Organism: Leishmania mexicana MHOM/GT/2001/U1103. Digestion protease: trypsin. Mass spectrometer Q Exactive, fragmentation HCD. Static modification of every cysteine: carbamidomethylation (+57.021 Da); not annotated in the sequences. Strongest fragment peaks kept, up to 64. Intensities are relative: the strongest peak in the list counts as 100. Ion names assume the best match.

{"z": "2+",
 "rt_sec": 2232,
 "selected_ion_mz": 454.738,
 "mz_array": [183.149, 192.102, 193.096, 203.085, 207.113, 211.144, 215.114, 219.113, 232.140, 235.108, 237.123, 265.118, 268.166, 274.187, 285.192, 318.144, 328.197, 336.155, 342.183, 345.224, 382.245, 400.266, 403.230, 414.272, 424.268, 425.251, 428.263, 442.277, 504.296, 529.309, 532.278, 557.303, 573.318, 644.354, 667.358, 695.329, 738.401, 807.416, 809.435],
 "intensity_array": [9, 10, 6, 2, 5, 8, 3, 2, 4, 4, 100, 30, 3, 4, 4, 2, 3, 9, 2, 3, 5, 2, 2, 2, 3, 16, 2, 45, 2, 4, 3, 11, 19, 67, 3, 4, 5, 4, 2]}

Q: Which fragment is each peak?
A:
mz,ion
232.140,y2 +GR
345.224,y3 +L
442.277,y4 +P
573.318,y5 +M
644.354,y6 +A
807.416,y7 +Y
265.118,b2 +TY
336.155,b3 +A
215.114,y2-NH3
328.197,y3-NH3
424.268,y4-H2O
425.251,y4-NH3
318.144,b3-H2O
237.123,a2
183.149,int(PL-CO)
203.085,int(AM)
207.113,int(YA-CO)
211.144,int(PL)
235.108,int(YA)
268.166,int(PLG)
342.183,int(MPL)

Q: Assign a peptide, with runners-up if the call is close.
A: TYAMPLGR [0.99]

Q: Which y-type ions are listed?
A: y2, y3, y4, y5, y6 and y7.

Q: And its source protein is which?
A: Cytochrome b5 domain-containing protein 1 (LMXM_21_1440, E9AVC8), residues 81 to 88.

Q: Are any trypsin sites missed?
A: It has none.